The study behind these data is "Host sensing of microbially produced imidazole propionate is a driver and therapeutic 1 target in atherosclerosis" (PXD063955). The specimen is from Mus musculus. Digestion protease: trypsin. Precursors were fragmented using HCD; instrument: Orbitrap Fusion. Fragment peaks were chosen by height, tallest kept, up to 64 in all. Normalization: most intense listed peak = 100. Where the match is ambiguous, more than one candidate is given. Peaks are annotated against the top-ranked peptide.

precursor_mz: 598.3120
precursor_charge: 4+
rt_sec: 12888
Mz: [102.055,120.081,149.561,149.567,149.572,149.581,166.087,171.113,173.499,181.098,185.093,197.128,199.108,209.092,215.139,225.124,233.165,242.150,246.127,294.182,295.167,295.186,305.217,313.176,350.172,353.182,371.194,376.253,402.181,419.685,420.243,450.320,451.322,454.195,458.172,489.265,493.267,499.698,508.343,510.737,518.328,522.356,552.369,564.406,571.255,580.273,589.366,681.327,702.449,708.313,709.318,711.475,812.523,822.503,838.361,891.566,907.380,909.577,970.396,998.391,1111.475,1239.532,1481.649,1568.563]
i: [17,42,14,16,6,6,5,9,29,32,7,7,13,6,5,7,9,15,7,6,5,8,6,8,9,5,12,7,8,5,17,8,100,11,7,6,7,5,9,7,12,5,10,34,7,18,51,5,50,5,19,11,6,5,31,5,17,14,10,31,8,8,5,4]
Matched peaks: Imm-E at 102.055, Imm-F at 120.081, int. PT-CO at 171.113, int. PT-H2O at 181.098, int. PT at 199.108, int. IQ at 242.150, intact tag at 305.217, int. QLE-H2O at 353.182, int. QLE at 371.194, int. C[Carbamidomethyl]IQ at 402.181, b1 at 420.243, y1 at 451.322, y2 at 564.406, b2 at 580.273, a3 at 681.327, b3 at 709.318, y3 at 711.475, y4 at 812.523, b4 at 838.361, y5-H2O at 891.566, y5 at 909.577, a5 at 970.396, b5 at 998.391, b6 at 1111.475, b7 at 1239.532, b9 at 1481.649
Top candidate: [TMTpro]-DC[Carbamidomethyl]EEC[Carbamidomethyl]IQLEPTFIK[TMTpro]
Assignment confidence: confident, 99%
Modifications: a TMTpro tag on the N-terminus, carbamidomethylation on C2, carbamidomethylation on C5 and a TMTpro tag on K14
Monoisotopic mass: 2389.2155 Da
Backbone bonds with an ion: 12 of 13
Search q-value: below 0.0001
Protein: Stress-induced-phosphoprotein 1 (Stip1, Q60864)
Protein positions: 416-429
Protein's organism: Mus musculus